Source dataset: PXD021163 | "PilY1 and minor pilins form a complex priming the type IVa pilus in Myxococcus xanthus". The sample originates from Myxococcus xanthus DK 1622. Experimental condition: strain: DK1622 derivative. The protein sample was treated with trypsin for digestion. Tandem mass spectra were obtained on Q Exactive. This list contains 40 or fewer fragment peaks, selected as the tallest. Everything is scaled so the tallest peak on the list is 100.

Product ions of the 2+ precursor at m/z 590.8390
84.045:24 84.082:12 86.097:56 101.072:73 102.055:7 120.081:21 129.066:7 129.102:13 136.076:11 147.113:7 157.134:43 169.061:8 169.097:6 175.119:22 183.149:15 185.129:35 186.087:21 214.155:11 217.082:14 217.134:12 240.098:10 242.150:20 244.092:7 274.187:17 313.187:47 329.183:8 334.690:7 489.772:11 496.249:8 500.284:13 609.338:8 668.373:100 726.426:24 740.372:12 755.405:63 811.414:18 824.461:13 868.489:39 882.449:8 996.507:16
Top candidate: ALQLSPAPEVR
Probability correct: 99%
Modified residues: none | Molecular formula: C52H89N15O16 | Calculated monoisotopic mass: 1179.6612 Da | Precursor error: +1.9 ppm | Matched intensity: 70% | Cleavages seen: 7 of 10 | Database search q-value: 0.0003 | Precursor neutral mass: 1179.663 Da | Order not fixed by the main ion series: A1-L2, P6-A7, P8-E9
Fragment annotation: 175.119: y(1); 274.187: y(2); 500.284: y(4); 668.373: y(6); 334.690: y(6)^2+; 755.405: y(7); 868.489: y(8); 185.129: b(2); 313.187: b(3); 489.772: y(9)-H2O^2+; 157.134: a(2); 169.097: int. PA; 214.155: int. LQ-CO; 242.150: int. LQ; 329.183: int. QLS; 84.045: E-H2O immonium; 86.097: L/I immonium; 101.072: Q immonium; 102.055: E immonium